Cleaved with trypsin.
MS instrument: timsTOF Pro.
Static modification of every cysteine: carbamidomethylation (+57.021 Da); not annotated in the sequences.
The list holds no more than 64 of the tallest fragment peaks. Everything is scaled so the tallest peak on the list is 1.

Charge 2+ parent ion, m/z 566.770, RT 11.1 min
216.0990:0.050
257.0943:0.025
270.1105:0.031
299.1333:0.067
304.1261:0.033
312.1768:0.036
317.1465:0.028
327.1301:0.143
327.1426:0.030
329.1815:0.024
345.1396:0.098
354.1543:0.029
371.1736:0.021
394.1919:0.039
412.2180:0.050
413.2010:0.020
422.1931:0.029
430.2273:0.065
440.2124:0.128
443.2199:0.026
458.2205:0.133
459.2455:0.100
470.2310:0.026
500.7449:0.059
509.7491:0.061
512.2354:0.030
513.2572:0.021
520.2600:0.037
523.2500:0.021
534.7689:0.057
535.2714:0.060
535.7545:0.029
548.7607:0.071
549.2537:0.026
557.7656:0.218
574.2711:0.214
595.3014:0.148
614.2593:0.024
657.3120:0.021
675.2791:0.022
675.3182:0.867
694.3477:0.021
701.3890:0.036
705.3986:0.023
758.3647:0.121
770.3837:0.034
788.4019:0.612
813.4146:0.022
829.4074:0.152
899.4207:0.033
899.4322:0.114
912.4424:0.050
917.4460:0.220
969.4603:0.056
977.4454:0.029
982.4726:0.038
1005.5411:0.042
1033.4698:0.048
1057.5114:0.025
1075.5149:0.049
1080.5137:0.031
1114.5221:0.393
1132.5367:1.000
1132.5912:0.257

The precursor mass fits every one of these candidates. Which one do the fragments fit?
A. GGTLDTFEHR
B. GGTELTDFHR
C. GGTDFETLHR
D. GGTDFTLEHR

Selected: B, GGTELTDFHR. The matched b and y ions number 6 for A, 11 for B, 5 for C and 5 for D.

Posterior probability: 0.99
Peak assignments: 216.0990 (b(3)), 312.1768 (y(2)), 317.1465 (a(4)), 327.1301 (b(4)-H2O), 345.1396 (b(4)), 430.2273 (a(5)), 440.2124 (b(5)-H2O), 458.2205 (b(5)), 459.2455 (y(3)), 500.7449 (y(8)-H2O²⁺), 509.7491 (y(8)²⁺), 557.7656 (parent-H2O²⁺), 574.2711 (y(4)), 657.3120 (y(5)-H2O), 675.3182 (y(5)), 788.4019 (y(6)), 899.4322 (y(7)-H2O), 917.4460 (y(7)), 1057.5114 (y(9)-H2O), 1075.5149 (y(9)), 1132.5367 (parent)